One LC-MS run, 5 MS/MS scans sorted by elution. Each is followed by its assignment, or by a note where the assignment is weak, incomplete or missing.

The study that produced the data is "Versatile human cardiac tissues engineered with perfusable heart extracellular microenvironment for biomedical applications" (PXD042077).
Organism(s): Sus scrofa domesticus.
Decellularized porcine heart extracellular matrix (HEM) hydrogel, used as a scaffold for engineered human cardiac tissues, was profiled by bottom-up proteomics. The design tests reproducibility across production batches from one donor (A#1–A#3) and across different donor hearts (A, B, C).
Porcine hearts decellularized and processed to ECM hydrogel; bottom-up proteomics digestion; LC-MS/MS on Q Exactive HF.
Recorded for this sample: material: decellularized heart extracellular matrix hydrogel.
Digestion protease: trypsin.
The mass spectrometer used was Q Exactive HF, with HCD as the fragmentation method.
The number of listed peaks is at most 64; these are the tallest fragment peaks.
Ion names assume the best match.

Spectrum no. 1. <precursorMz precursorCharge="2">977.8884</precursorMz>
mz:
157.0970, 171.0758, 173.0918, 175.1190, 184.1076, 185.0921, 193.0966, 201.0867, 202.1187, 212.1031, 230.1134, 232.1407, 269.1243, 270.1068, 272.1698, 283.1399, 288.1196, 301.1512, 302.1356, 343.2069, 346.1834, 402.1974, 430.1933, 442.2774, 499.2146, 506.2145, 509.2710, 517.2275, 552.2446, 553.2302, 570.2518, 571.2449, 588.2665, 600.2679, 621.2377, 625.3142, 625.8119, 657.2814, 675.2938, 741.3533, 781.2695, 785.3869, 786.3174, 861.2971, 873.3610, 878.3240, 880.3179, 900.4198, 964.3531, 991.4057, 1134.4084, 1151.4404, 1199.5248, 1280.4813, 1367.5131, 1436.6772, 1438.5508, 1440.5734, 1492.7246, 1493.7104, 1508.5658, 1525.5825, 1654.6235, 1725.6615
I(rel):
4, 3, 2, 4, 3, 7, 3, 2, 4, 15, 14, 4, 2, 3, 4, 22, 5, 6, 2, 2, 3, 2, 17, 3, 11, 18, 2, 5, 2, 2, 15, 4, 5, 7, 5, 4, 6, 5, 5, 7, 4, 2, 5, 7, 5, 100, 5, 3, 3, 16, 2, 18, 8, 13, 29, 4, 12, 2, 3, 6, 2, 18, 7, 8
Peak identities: y(1) +R 175.12 | y(2) +G 232.14 | y(3) +N 346.18 | y(4) +C[Carbamidomethyl] 506.21 | y(5) +D 621.24 | y(6) +C[Carbamidomethyl] 781.27 | y(7) +P 878.32 | y(8) +L 991.41 | y(9) +C[Carbamidomethyl] 1151.44 | y(10) +E 1280.48 | y(11) +S 1367.51 | y(12) +A 1438.55 | y(13) +S 1525.58 | y(14) +E 1654.62 | y(15) +A 1725.66 | b(2) +[Carbamidomethyl]-AT 230.11 | b(3) +A 301.15 | b(4) +E 430.19 | b(5) +S 517.23 | b(6) +A 588.27 | b(7) +S 675.29 | y(7)-NH3 861.30 | y(9)-NH3 1134.41 | y(13)-NH3 1508.57 | b(2)-H2O 212.10 | b(3)-H2O 283.14 | b(5)-H2O 499.21 | b(6)-H2O 570.25 | b(7)-H2O 657.28 | a(2) 202.12 | a(4) 402.20 | TA internal 173.09 | AE internal 201.09 | AES-H2O internal 270.11 | AES internal 288.12 | TAE internal 302.14
Best hit: [Carbamidomethyl]-ATAESASEC[Carbamidomethyl]LPC[Carbamidomethyl]DC[Carbamidomethyl]NGR (medium)

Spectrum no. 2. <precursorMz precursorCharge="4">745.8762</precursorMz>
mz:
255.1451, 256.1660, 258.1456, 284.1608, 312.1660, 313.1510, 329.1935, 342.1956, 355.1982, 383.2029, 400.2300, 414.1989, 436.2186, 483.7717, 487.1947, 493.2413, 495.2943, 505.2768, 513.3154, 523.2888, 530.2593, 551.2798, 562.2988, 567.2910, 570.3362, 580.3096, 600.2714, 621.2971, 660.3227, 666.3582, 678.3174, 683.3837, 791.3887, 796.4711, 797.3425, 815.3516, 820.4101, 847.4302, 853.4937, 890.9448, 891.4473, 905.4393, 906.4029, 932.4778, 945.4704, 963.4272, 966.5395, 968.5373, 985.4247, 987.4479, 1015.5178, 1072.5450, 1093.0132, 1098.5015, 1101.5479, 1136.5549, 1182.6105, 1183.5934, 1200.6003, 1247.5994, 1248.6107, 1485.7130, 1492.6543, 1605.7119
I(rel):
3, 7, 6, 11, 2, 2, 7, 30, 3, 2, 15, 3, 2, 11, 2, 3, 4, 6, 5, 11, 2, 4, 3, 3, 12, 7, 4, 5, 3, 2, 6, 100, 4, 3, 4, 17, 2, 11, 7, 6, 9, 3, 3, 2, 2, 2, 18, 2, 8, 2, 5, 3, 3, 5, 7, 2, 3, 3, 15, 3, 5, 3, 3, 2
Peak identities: y(3) +GPR 329.19 | y(4) +A 400.23 | y(5) +I 513.32 | y(6) +G 570.34 | y(7) +P[Oxidation] 683.38 | y(7) 2+ 342.20 | y(8) +L 796.47 | y(9) +G 853.49 | y(10) +P[Oxidation] 966.54 | y(10) 2+ 483.77 | y(19) 2+ 890.94 | b(4) 313.15 | b(6) +PI 523.29 | b(7) +G 580.31 | b(10) +PP[Oxidation]G 847.43 | b(12) +PA 1015.52 | b(13) +G 1072.55 | b(14) +Q 1200.60 | b(25) 2+ 1093.01 | y(2)-NH3 255.15 | y(3)-NH3 312.17 | y(4)-NH3 383.20 | y(7)-NH3 666.36 | b(6)-H2O 505.28 | b(7)-H2O 562.30 | a(6) 495.29 | P[Oxidation]GL internal 284.16 | AP[Oxidation]GL internal 355.20 | P[Oxidation]GDK internal 414.20 | PP[Oxidation]GPA internal 436.22 | PP[Oxidation]GPAG internal 493.24 | y(19) 2+ 13C 891.45
Best hit: GPTGPIGPP[Oxidation]GPAGQP[Oxidation]GDKGESGAP[Oxidation]GLP[Oxidation]GIAGPR (medium)

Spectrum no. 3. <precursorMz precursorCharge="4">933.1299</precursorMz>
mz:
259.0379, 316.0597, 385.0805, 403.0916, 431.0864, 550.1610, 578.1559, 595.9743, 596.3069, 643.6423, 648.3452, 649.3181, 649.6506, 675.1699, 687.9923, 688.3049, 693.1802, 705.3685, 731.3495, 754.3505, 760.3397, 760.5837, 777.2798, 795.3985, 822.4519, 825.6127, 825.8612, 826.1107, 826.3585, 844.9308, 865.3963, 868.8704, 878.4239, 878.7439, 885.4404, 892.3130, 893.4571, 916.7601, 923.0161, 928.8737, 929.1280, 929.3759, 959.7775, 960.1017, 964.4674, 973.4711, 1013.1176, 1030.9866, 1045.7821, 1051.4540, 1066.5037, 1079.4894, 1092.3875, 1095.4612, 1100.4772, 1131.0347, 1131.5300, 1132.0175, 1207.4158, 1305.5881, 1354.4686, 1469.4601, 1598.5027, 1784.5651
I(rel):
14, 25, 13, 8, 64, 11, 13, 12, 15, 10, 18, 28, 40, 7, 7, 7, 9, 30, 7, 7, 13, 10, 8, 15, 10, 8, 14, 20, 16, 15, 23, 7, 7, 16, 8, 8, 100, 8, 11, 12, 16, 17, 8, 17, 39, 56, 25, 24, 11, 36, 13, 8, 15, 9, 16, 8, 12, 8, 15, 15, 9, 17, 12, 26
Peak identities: y(5) 648.35 | y(6) +G 705.37 | y(7) +C[Carbamidomethyl] 865.40 | y(8) +V 964.47 | y(9) +D 1079.49 | y(11) +PE 1305.59 | y(12) 2+ +R 731.35 | y(13) 2+ +K 795.40 | y(14) 2+ +V 844.93 | y(15) 2+ +P 893.46 | y(15) 3+ 595.97 | y(16) 2+ +C[Carbamidomethyl] 973.47 | y(16) 3+ 649.32 | y(17) 2+ +D 1030.99 | y(18) 2+ +A 1066.50 | y(19) 2+ +E 1131.03 | y(19) 3+ 754.35 | y(23) 3+ 916.76 | y(24) 3+ +E 959.78 | y(25) 3+ +C[Carbamidomethyl] 1013.12 | y(26) 3+ +D 1051.45 | y(27) 3+ +F 1100.48 | b(2) +C[Pyro-carbamidomethyl]D 259.04 | b(3) +G 316.06 | b(4) +D 431.09 | b(5) +F 578.16 | b(6) +D 693.18 | b(12) 1469.46 | b(13) +E 1598.50 | b(15) +AD 1784.57 | b(6)-H2O 675.17 | a(4) 403.09 | a(5) 550.16 | prec-NH3 4+ 928.87 | y(15) 3+ 13C 596.31 | y(16) 3+ 13C 649.65 | prec-NH3 4+ 13C 929.13 | prec-NH3 4+ 13C2 929.38 | y(19) 2+ 13C 1131.53
Best hit: C[Pyro-carbamidomethyl]DGDFDC[Carbamidomethyl]EDRTDEADC[Carbamidomethyl]PVKRPEDVC[Carbamidomethyl]GPTQFR (medium)

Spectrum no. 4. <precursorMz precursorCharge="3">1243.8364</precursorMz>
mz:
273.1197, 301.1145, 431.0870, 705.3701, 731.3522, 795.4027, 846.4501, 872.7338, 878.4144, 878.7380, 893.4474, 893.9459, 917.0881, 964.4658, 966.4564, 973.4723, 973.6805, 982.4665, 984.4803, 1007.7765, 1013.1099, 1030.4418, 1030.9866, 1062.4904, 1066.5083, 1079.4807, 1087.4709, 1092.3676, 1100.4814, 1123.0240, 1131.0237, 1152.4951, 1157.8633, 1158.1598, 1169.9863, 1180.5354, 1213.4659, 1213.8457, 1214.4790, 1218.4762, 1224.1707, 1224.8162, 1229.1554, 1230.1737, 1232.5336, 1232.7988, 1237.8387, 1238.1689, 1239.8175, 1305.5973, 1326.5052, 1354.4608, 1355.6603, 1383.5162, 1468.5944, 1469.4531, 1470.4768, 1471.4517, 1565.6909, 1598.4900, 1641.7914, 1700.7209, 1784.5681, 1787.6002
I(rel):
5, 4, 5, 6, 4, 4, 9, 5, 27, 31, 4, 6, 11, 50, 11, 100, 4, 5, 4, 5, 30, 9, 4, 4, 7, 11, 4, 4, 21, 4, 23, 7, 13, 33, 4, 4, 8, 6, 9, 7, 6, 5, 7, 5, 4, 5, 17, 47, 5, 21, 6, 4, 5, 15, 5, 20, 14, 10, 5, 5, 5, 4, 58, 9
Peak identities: y(6) 705.37 | y(8) +VC[Carbamidomethyl] 964.47 | y(9) +D 1079.48 | y(11) +PE 1305.60 | y(12) 2+ +R 731.35 | y(13) 2+ +K 795.40 | y(15) 2+ +PV 893.45 | y(16) 2+ +C[Carbamidomethyl] 973.47 | y(17) 2+ +D 1030.99 | y(18) 2+ +A 1066.51 | y(19) 2+ +E 1131.02 | b(4) 431.09 | b(12) 1469.45 | b(13) +E 1598.49 | b(15) +AD 1784.57 | b(23) 2+ 1383.52 | prec-H2O 3+ 1237.84 | prec-NH3 3+ 1238.17 | y(15) 2+ 13C 893.95
Best hit: C[Pyro-carbamidomethyl]DGDFDC[Carbamidomethyl]EDRTDEADC[Carbamidomethyl]PVKRPEDVC[Carbamidomethyl]GPTQFR (very low)

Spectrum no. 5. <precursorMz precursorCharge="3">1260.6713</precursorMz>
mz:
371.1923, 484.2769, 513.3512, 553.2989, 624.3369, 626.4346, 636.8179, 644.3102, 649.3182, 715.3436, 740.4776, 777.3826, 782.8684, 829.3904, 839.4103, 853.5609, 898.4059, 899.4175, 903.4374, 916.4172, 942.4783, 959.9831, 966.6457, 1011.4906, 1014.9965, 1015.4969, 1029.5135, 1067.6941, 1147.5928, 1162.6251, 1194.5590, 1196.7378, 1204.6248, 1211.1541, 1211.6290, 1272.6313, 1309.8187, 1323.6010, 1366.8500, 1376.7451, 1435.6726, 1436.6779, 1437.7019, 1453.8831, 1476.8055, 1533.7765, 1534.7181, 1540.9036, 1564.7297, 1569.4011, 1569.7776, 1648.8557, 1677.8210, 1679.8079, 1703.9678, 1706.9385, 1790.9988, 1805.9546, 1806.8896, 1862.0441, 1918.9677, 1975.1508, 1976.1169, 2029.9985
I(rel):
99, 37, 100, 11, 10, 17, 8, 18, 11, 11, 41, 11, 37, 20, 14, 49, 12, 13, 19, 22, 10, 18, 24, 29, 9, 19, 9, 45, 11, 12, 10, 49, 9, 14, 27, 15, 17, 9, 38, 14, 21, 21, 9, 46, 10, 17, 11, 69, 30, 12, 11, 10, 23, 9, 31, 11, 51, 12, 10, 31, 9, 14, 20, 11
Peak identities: y(4) 513.35 | y(5) +I 626.43 | y(6) +N 740.48 | y(7) +L 853.56 | y(8) +L 966.65 | y(9) +T 1067.69 | y(10) +E 1196.74 | y(11) +L 1309.82 | y(12) +G 1366.85 | y(13) +S 1453.88 | y(14) +S 1540.90 | y(15) +Y 1703.97 | y(16) +S 1791.00 | y(17) +A 1862.04 | y(29) 2+ 1648.86 | b(3) +[Carbamidomethyl]-IAE 371.19 | b(4) +L 484.28 | b(5) +C[Carbamidomethyl] 644.31 | b(6) +A 715.34 | b(7) +N 829.39 | b(8) +S 916.42 | b(11) +IKD 1272.63 | b(11) 2+ 636.82 | b(13) +YE 1564.73 | b(13) 2+ 782.87 | b(14) +L 1677.82 | b(14) 2+ 839.41 | b(15) 2+ +Q 903.44 | b(16) +L 1918.97 | b(16) 2+ 959.98 | b(8)-H2O 898.41 | b(9)-H2O 1011.49
Best hit: [Carbamidomethyl]-IAELC[Carbamidomethyl]ANSIKDYELQLASYSSGLETLLNIPIKR (low); or IAE[Carbamidomethyl]LC[Carbamidomethyl]ANSIKDYELQLASYSSGLETLLNIPIKR (very low)
The fragments leave the site open.